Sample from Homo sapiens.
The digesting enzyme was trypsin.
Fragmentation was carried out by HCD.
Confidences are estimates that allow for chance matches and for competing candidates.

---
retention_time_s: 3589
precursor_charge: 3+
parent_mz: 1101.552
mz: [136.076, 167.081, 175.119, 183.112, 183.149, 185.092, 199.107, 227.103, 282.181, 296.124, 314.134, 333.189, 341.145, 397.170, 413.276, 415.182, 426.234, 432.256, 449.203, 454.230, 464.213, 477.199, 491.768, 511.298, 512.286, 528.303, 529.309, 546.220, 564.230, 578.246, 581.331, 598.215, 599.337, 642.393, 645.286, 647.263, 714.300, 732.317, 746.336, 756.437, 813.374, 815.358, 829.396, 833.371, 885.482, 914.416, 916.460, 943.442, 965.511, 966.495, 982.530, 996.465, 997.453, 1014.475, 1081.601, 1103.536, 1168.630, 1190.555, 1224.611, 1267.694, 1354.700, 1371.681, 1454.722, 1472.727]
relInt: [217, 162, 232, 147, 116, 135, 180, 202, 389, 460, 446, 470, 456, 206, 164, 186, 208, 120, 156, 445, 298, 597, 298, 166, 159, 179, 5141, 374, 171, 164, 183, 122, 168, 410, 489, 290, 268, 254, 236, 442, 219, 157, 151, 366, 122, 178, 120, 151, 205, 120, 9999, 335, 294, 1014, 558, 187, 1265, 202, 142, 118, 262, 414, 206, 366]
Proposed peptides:
* VTVLDAN[+0.9840]DNAPLFTPSEYSVSVPENIPVGTR, probability 90%
* VTVLDANDN[+0.9840]APLFTPSEYSVSVPENIPVGTR, probability 5%
The fragments leave the site open.
Mods: deamidation on N7
Calculated monoisotopic mass: 3301.6354 Da
Cleavages seen: 20 of 30
Source protein: Protocadherin gamma-A5 (PCDHGA5, Q9Y5G8)
Neutral mass: 3301.634 Da
Order taken from the database: V1-L4, N7-D8, P11-L12, P15-S19, G29-T30
Peak assignments (first sequence):
136.076,immonium Y
167.081,int(PS-H2O)
175.119,y1
183.112,b2-H2O
185.092,int(PS)
199.107,int(TP)
227.103,int(PE)
282.181,b3-H2O
296.124,int(PSE-H2O)
314.134,int(PSE)
333.189,y3
341.145,int(PEN)
413.276,b4
415.182,int(LDAN[+0.9840])
432.256,y4
454.230,int(PENI)
477.199,int(PSEY)
491.768,y9++
511.298,y5-H2O
512.286,y5-NH3
528.303,b5
529.309,y5
564.230,int(PSEYS)
581.331,b6-H2O
599.337,b6
642.393,y6
756.437,y7
829.396,b8
885.482,y8
943.442,b9
965.511,y9-NH3
966.495,y18++
982.530,y9
996.465,b10-H2O
997.453,b10-NH3
1014.475,b10
1081.601,y10
1168.630,y11
1224.611,b12
1267.694,y12
1371.681,b13
1454.722,b14-H2O
1472.727,b14